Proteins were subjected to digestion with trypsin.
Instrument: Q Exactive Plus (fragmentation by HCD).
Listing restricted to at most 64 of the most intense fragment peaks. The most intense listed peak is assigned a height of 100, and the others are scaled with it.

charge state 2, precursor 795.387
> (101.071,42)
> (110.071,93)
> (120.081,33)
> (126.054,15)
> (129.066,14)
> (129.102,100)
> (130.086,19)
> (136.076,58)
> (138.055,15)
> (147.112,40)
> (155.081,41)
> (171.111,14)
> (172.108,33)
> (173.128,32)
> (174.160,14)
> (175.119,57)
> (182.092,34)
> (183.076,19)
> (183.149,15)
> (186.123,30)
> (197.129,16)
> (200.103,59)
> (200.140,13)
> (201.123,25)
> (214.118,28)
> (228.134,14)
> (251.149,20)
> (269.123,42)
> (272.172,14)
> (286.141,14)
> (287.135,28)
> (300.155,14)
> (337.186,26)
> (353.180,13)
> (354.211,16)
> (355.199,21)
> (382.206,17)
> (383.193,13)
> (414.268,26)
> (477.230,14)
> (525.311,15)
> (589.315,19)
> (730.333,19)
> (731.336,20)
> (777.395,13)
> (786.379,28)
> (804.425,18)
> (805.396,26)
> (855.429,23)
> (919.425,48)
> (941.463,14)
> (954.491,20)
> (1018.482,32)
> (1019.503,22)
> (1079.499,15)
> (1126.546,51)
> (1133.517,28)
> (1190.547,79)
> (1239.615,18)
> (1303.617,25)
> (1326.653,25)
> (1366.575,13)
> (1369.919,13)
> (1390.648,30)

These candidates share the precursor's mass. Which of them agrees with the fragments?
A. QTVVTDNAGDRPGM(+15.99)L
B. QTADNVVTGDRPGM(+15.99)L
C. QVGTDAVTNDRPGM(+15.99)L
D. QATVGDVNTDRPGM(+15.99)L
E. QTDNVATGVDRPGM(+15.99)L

Best fit: D

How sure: high, 90%
Other contenders: QATVGDVNTDRP(+15.99)GML [very low, 10%]
Assignments for the leading candidate: 589.315: y5; 805.396: y7; 919.425: y8; 1018.482: y9; 1133.517: y10; 1190.547: y11; 1390.648: y13; 200.103: b2; 525.311: y5-64; 855.429: y8-64; 954.491: y9-64; 1126.546: y11-64; 1326.653: y13-64; 182.092: b2-18; 183.076: b2-17; 382.206: b4-18; 383.193: b4-17; 101.071: a1; 172.108: a2; 786.379: prec-18^2